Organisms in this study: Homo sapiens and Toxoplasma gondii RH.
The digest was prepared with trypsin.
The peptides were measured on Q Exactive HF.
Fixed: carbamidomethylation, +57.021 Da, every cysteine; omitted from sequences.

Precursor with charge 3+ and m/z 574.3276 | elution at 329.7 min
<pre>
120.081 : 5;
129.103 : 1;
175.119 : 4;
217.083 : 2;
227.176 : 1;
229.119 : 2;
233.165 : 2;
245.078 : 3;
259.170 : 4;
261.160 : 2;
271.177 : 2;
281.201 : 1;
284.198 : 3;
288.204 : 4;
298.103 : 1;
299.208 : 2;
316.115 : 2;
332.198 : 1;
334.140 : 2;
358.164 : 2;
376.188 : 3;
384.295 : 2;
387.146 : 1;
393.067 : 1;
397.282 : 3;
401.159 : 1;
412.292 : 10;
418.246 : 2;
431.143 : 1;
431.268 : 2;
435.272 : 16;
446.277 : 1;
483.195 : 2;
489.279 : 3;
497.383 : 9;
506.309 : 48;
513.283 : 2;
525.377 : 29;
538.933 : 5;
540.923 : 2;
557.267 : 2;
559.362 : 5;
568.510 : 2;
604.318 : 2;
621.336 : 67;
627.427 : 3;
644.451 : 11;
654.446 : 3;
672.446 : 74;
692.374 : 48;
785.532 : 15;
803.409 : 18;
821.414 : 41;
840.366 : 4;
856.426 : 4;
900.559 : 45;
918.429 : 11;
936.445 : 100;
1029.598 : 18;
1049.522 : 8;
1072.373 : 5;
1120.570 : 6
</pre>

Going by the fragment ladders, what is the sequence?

The neutral mass of the precursor (m/z 574.3276, 3+) is 1719.961 Da.

From a start of water plus a proton (19.018), the y ions read from the C-terminal end:
y1 175.119: +156.101 = R
y2 288.204: +113.085 = L/I
y3 435.272: +147.068 = F
y4 506.309: +71.037 = A
y5 621.336: +115.027 = D
y6 692.374: +71.038 = A
y7 821.414: +129.040 = E
y8 936.445: +115.031 = D
y9 1049.522: +113.077 = L/I
Going from the last y ion to the whole peptide (MH+): 671.45 = an unread stretch

b ladder as read from the N-terminus, with a proton (1.007) as the base:
b ion 299.208: +298.201 = an unread stretch
b ion 412.292: +113.084 = L/I
b ion 525.377: +113.085 = L/I
b ion 672.446: +147.069 = F
b ion 785.532: +113.086 = L/I
b ion 900.559: +115.027 = D
b ion 1029.598: +129.039 = E

Result: (298.201 Da)LLFLDEADAFLR, incomplete where a mass is shown. Mass does not tell L from I, so L stands for either.

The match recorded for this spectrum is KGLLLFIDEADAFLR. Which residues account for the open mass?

298.201 = KGL (calculated 298.200)
The whole peptide comes to 1719.956 Da, against 1719.961 measured.

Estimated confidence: confident
Identified fragments:
imm(F)	120.08
y1	175.12
internal-DE-CO	217.08
internal-LL	227.18
internal-ID	229.12
internal-LF-CO	233.17
internal-DE	245.08
internal-LF	261.16
y2-NH3	271.18
b3-H2O	281.20
internal-GLL	284.20
y2	288.20
internal-DEA-H2O	298.10
b3	299.21
internal-DEA	316.12
internal-AFL	332.20
internal-DAF	334.14
internal-IDE	358.16
internal-FID	376.19
a4	384.30
internal-GLLL	397.28
b4	412.29
y3-NH3	418.25
internal-DEAD	431.14
y3	435.27
y4-NH3	489.28
a5	497.38
y4	506.31
b5	525.38
y5	621.34
a6	644.45
b6	672.45
y6	692.37
b7	785.53
y7-H2O	803.41
y7	821.41
b8	900.56
y8-H2O	918.43
y8	936.45
b9	1029.60
y9	1049.52